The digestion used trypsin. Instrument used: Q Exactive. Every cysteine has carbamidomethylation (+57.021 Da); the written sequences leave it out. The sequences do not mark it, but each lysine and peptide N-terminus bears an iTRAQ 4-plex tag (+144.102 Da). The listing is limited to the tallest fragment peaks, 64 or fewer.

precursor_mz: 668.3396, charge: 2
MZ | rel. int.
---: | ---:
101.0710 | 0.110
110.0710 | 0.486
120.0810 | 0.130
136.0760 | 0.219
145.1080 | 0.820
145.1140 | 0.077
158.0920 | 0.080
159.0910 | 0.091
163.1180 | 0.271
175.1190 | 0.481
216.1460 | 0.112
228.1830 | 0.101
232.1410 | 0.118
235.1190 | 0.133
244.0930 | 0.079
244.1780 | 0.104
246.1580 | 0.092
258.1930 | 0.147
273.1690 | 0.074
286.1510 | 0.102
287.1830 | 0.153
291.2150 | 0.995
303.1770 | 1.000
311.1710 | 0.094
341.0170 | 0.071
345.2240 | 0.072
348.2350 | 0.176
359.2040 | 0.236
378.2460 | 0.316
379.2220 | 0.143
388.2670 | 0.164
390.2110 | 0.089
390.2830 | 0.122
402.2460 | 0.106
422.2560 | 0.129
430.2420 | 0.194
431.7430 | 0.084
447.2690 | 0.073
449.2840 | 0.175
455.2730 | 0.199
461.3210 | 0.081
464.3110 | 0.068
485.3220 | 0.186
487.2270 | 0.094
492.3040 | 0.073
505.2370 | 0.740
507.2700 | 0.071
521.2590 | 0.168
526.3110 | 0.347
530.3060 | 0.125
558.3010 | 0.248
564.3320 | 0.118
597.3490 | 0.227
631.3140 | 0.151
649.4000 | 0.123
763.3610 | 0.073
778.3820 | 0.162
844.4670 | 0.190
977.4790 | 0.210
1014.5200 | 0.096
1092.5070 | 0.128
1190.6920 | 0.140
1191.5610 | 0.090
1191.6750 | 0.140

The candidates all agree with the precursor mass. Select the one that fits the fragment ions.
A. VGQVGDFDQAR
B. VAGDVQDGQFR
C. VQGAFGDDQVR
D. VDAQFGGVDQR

Option D.

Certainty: near certain, 99%
Peak labels:
* 101.0710 = imm. Q
* 120.0810 = imm. F
* 145.1080 = whole tag
* 158.0920 = y1-NH3+
* 175.1190 = y1+
* 244.1780 = b1+
* 286.1510 = y2-NH3+
* 303.1770 = y2+
* 359.2040 = b2+
* 402.2460 = a3+
* 430.2420 = b3+
* 530.3060 = a4+
* 558.3010 = b4+
* 631.3140 = y6+
* 778.3820 = y7+
* 977.4790 = y9+
* 1092.5070 = y10+